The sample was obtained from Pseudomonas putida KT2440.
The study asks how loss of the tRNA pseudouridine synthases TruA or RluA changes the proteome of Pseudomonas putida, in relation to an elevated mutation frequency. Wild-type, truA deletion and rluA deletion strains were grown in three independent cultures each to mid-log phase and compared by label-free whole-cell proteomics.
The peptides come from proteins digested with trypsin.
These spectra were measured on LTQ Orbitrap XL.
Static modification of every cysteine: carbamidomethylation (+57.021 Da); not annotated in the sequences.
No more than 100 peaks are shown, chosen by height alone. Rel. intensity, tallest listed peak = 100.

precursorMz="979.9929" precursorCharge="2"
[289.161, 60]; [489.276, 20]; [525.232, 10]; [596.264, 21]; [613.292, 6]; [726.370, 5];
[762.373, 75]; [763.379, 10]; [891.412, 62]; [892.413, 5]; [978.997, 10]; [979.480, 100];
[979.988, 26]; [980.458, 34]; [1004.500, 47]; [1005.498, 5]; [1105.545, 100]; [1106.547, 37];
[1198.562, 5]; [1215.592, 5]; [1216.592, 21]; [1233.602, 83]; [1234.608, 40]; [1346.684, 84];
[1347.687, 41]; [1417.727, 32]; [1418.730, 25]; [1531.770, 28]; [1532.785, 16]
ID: GLEQNALQTLEGTDTVGGR
Assignment confidence: almost certain, 99%
Modifications: none; Elemental formula: C80H135N25O32; Explained intensity: 83%; Bonds covered: 10 of 18; Source protein: DUF945 domain-containing protein (PP_1230, Q88NH9); Species: Pseudomonas putida; Precursor neutral mass: 1957.971 Da; Residues the ladder does not order: G1-Q4, G12-D14, T15-V16, G17-R19
Identified fragments: 289.161 y(3), 489.276 y(5), 762.373 y(8), 891.412 y(9), 1004.500 y(10), 1105.545 y(11), 1233.602 y(12), 1346.684 y(13), 1417.727 y(14), 1531.770 y(15), 613.292 b(6), 726.370 b(7), 1215.592 y(12)-H2O, 525.232 b(5)-NH3, 596.264 b(6)-NH3, 979.988 p^2+, 763.379 y(8) M+1, 892.413 y(9) M+1, 1005.498 y(10) M+1, 1106.547 y(11) M+1, 1234.608 y(12) M+1, 1347.687 y(13) M+1, 1418.730 y(14) M+1, 1532.785 y(15) M+1